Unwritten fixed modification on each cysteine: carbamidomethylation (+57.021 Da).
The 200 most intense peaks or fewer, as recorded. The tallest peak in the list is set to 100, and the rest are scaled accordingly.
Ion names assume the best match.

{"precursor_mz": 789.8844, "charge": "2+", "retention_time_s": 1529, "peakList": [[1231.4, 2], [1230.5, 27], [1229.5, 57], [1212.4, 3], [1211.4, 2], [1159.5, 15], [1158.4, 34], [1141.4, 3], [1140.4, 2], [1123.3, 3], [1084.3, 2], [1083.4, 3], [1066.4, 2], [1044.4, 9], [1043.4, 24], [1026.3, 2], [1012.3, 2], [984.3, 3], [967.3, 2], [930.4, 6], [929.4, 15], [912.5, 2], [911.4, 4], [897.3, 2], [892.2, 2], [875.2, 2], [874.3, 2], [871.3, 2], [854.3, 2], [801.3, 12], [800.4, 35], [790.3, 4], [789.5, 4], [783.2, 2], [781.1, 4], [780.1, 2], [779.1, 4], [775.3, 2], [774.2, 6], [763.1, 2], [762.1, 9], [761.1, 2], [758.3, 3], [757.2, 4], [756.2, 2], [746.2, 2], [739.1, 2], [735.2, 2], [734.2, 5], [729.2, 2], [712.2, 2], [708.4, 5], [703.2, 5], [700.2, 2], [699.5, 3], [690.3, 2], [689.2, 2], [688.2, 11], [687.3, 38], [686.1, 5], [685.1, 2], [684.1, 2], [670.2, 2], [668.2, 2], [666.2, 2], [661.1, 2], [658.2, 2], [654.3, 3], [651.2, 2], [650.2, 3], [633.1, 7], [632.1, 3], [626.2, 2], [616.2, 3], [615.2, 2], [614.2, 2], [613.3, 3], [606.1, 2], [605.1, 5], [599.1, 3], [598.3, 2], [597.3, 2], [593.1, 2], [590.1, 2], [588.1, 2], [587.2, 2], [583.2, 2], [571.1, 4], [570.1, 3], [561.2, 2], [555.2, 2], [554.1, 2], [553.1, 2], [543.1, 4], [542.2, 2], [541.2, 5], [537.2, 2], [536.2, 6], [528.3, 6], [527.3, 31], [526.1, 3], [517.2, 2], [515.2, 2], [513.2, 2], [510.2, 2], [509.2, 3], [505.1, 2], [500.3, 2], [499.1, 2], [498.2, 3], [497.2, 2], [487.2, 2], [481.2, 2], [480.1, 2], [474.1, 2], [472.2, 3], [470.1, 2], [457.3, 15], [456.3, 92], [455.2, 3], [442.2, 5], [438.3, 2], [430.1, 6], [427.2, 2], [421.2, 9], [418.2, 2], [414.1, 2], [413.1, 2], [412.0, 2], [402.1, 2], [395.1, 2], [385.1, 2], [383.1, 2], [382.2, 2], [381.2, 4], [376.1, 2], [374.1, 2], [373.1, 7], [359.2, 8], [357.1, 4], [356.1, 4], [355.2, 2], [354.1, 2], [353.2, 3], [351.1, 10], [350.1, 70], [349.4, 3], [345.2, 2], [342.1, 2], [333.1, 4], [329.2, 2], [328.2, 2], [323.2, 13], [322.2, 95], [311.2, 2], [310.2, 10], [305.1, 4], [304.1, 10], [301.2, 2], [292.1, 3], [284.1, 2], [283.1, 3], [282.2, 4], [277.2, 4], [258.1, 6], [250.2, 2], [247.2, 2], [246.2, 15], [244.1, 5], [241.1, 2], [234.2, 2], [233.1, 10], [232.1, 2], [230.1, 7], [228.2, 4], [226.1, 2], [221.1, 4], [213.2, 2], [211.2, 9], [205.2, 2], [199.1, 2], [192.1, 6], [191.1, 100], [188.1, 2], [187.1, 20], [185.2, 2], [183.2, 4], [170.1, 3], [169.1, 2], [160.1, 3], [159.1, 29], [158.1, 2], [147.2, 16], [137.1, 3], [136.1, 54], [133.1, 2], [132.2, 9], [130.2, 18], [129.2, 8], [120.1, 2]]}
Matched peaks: 147.2 y1+, 246.2 y2+, 359.2 y3+, 456.3 y4+, 527.3 y5+, 687.3 y6+, 800.4 y7+, 929.4 y8+, 1043.4 y9+, 1158.4 y10+, 1229.5 y11+, 350.1 b2+, 421.2 b3+, 536.2 b4+, 650.2 b5+, 779.1 b6+, 892.2 b7+, 1123.3 b9+, 438.3 y4-H2O+, 911.4 y8-H2O+, 632.1 b5-H2O+, 633.1 b5-NH3+, 762.1 b6-NH3+, 875.2 b7-NH3+, 322.2 a2+, 159.1 immonium W, 351.1 b2+ isotope, 457.3 y4+ isotope, 528.3 y5+ isotope, 537.2 b4+ isotope, 688.2 y6+ isotope, 763.1 b6-NH3+ isotope, 780.1 b6+ isotope, 801.3 y7+ isotope, 912.5 y8-H2O+ isotope, 930.4 y8+ isotope, 1044.4 y9+ isotope, 1159.5 y10+ isotope, 1230.5 y11+ isotope
Top hit: YWADNELCAPLVK
Match confidence: 0.99
Not ruled out: none close
Modified residues: only the fixed ones
Elemental formula: C72H107N17O21S
Theoretical neutral mass: 1577.7548 Da
Mass error: -0.4 ppm
Cleavages seen: 11 of 12
Source protein: Integrator complex subunit 1 (IntS1, Q9W1C5)
Position in protein: 214-226
Protein's organism: Drosophila melanogaster
Measured neutral mass: 1577.754 Da
Order taken from the database: Y1-W2

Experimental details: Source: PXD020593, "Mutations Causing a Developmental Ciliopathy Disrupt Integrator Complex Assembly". The study covers Drosophila melanogaster and Homo sapiens. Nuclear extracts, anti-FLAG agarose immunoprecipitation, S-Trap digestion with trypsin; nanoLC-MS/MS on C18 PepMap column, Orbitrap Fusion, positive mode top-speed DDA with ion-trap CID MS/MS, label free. Recorded for this sample: strain: S2. Proteolysis: trypsin. MS instrument: Orbitrap Fusion. MS2 resolution: low (0.5 m/z tolerance).